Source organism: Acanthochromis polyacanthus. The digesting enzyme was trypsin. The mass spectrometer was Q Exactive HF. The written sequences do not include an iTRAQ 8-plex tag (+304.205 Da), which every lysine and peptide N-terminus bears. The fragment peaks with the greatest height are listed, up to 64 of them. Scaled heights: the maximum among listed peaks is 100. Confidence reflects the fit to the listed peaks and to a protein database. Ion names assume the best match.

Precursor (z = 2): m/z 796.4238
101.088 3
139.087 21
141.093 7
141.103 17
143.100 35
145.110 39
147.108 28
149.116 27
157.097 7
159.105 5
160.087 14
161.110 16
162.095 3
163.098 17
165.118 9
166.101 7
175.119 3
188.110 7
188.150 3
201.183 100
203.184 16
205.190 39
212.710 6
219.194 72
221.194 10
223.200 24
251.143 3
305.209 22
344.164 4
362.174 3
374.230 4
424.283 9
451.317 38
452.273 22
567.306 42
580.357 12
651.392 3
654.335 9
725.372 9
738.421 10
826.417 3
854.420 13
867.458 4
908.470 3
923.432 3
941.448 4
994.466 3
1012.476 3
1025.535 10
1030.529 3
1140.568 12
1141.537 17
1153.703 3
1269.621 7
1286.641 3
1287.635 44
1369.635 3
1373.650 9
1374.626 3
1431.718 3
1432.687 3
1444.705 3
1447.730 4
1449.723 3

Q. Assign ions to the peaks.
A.
mz,ion
567.306,b2
451.317,y1
305.209,cleaved tag
452.273,b1
1141.537,b8
854.420,b5
580.357,y2
1140.568,y8
738.421,y4
1025.535,y7
725.372,b4
424.283,a1
654.335,b3
867.458,y5
941.448,b6
1012.476,b7
994.466,b7-18
651.392,y3
923.432,b6-18
826.417,a5

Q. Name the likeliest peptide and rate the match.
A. FDSAESAEK
How sure: 0.99

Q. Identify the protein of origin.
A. Myelin expression factor 2 (A0A3Q1G1Z3), residues 545 to 553; it is shared, with other genes numbering 1.

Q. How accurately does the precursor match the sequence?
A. The mass error is -1.3 ppm, as the calculated m/z is 796.4248.

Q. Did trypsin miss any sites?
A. Missed sites: 0.

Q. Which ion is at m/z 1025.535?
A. Assignment for m/z 1025.535: y7, i.e. the last 7 residues (SAESAEK), charge 1+.